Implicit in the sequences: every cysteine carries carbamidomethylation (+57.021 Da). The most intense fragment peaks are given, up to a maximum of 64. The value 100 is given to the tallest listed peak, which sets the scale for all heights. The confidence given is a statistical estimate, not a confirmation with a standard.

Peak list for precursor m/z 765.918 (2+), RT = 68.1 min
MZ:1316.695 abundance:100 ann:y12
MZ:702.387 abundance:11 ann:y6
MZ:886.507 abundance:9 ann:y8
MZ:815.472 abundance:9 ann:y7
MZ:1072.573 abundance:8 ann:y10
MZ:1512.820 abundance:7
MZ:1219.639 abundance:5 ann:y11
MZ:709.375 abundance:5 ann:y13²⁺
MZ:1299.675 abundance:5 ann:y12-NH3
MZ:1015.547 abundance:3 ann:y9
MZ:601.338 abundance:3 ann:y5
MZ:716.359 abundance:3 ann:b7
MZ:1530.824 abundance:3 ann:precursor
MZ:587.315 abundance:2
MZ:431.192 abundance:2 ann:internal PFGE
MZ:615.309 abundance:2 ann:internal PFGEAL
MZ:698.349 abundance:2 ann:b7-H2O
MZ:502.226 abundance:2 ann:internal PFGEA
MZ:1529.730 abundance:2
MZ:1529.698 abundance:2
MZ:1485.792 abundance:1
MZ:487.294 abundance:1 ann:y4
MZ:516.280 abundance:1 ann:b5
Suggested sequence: LTPFGEALTNQALR
Chance of being right: 99%
Alternative assignments: nothing close
Calculated mass: 1529.8202 Da
Intensity explained: 93%
Backbone bonds with an ion: 10 of 13
Measured neutral mass: 1529.821 Da

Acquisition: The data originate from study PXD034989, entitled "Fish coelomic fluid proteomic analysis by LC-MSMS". Enzyme: trypsin. Data acquired on timsTOF Pro.